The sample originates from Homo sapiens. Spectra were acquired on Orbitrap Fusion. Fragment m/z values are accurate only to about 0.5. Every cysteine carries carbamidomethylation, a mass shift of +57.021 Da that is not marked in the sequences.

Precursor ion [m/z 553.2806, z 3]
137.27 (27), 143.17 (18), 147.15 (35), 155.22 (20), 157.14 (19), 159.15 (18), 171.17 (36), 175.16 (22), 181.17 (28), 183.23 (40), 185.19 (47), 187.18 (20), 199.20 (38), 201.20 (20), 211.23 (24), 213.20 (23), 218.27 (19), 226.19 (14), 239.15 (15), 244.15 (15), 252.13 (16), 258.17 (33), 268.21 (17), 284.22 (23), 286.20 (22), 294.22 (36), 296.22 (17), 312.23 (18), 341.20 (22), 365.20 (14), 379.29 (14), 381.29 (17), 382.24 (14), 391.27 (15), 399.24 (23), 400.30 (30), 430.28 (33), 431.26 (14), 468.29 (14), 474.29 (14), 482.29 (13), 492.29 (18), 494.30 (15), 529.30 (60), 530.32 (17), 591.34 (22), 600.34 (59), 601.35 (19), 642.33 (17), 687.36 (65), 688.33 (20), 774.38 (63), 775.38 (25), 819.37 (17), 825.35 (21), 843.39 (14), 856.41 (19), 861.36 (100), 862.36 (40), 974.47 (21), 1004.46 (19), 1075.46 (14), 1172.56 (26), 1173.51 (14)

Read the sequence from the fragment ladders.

With m/z 553.2806 and charge 3+, the precursor has a neutral mass of 1656.820 Da.

y series, C-terminal residue first, counted from water plus a proton (19.018):
y ion 185.19: +166.17 = a gap, left open
y ion 286.20: +101.01 = T
y ion 400.30: +114.10 = N
y ion 529.30: +129.00 = E
y ion 600.34: +71.04 = A
y ion 687.36: +87.02 = S
y ion 774.38: +87.02 = S
y ion 861.36: +86.98 = S
y ion 974.47: +113.11 = L/I
y ion 1075.46: +100.99 = T
y ion 1172.56: +97.10 = P
Step from the last y ion to MH+: 485.27 = a gap, left open

Reading, N- to C-terminus: [gap 485.27]PTLSSSAENT[gap 166.17] (unresolved stretches are given as masses). Read L as L or I.

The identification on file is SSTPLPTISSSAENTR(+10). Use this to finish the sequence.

The gap of 485.27 is SSTPL, calculated 485.249.
The gap of 166.17 is R(+10), calculated 166.109.
Total: 1656.819 Da calculated, 1656.820 Da from the precursor.

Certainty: confident, 99%
Fragment annotation:
ion	m/z
a2	147.15
b2-H2O	157.14
b2	175.16
y1	185.19
b3-H2O	258.17
y2-H2O	268.21
y2	286.20
b8²⁺	399.24
y3	400.30
b5-H2O	468.29
y4	529.30
y4 iso1	530.32
y5	600.34
y5 iso1	601.35
y6	687.36
y6 iso1	688.33
y7	774.38
y7 iso1	775.38
y8-H2O	843.39
y8	861.36
y8 iso1	862.36
y9	974.47
y10	1075.46
y11	1172.56
y11 iso1	1173.51